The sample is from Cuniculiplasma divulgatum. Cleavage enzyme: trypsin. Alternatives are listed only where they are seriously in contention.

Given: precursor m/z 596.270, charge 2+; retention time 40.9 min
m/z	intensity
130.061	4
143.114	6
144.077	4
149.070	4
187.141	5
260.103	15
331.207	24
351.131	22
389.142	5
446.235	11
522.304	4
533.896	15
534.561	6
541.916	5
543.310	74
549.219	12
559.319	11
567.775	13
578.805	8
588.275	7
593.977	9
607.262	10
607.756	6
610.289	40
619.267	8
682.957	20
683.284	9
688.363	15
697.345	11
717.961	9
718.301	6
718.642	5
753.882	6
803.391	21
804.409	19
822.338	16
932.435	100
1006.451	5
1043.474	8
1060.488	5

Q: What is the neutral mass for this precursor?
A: 1190.525 Da [(m/z − 1.00728) × 2].

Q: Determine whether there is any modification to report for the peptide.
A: No modifications to list.

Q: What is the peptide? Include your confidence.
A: MQEDEIDGVR
How sure: confident, 99%

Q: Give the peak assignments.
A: 932.435 is y8, 331.207 is y3, 803.391 is y7, 688.363 is y6, 260.103 is b2, 446.235 is y4, 559.319 is y5, 1043.474 is y9-NH3, 1060.488 is y9, 389.142 is b3

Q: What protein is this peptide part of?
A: Transcriptional regulator GfcR (gfcR, A0A1N5SGA0), residues 176 to 185.

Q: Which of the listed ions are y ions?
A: y3, y4, y5, y6, y7, y8 and y9.